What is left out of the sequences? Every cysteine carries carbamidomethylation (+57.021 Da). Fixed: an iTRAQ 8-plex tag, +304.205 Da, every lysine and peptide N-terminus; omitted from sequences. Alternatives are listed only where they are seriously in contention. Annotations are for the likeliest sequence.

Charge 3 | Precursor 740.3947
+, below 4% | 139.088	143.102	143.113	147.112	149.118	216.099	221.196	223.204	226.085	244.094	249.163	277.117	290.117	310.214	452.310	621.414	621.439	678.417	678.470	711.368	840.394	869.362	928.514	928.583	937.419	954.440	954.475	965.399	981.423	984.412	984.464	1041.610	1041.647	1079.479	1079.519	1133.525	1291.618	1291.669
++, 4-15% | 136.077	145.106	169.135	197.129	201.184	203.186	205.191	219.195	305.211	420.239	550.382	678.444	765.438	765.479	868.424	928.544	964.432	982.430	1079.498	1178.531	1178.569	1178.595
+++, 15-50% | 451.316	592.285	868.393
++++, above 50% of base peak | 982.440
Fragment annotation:
* 982.440 = b6
* 592.285 = b3
* 451.316 = y1
* 868.393 = b5
* 550.382 = y2
* 765.479 = y5
* 169.135 = int(PV-28)
* 420.239 = b1
* 136.077 = immonium Y
* 678.444 = y4
* 928.544 = y6
* 1178.569 = b8
* 964.432 = b6-18
* 197.129 = int(PV)
* 1079.498 = b7
* 305.211 = tag ion
* 1041.610 = y7
* 621.414 = y3
* 244.094 = int(EN)
* 954.440 = a6
* 216.099 = int(SGA)
* 1291.669 = b9
* 277.117 = int(FE)
* 310.214 = int(PVL)
* 965.399 = b6-17
Assignment: DGDFENPVLYSGAVK
Confidence: 0.99
Alternatives: -
PTMs: only the fixed ones; Formula: C86[13C]14H155N23[15N]2O31; Error: -4.9 ppm; Precursor neutral mass: 2218.162 Da

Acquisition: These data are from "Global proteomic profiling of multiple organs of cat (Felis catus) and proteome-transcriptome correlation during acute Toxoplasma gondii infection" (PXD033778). Taxonomy: Felis catus. Recorded for this sample: time: 7 days post-infection. enzyme=trypsin. MS instrument: TripleTOF 5600.